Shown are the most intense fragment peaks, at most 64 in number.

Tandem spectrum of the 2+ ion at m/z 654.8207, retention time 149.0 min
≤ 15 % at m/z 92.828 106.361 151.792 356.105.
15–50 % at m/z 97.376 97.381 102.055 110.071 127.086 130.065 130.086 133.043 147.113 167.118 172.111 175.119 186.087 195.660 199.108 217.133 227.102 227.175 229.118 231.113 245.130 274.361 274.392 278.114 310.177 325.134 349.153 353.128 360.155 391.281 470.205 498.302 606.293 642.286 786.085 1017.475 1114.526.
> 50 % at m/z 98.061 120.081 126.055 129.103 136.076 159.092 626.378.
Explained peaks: 120.081 is Imm-F | 129.103 is y1-H2O+ | 130.086 is y1-NH3+ | 133.043 is Imm-C(cam) | 136.076 is Imm-Y | 147.113 is y1+ | 167.118 is a2+ | 310.177 is y2+ | 360.155 is internal PFD | 470.205 is y3+ | 606.293 is y10++ | 642.286 is y5+ | 1017.475 is y8+ | 1114.526 is y9+
Possible identities:
- PPPFDLATC[Carbamidomethyl]YK (99%)
Chemical formula: C61H89N13O17S; Explained intensity: 37%; Source protein: Uncharacterized protein (CHLRE_09g392282v5, A0A2K3DE97); Taxon: Chlamydomonas reinhardtii

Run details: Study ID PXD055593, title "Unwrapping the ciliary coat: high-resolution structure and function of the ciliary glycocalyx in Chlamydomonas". Sampled organism(s): Chlamydomonas reinhardtii. The sample: strain: M32; genotype: wild type; material: isolated cilia. Proteolysis was carried out with trypsin. Spectra were acquired by HCD fragmentation; the instrument was Q Exactive HF.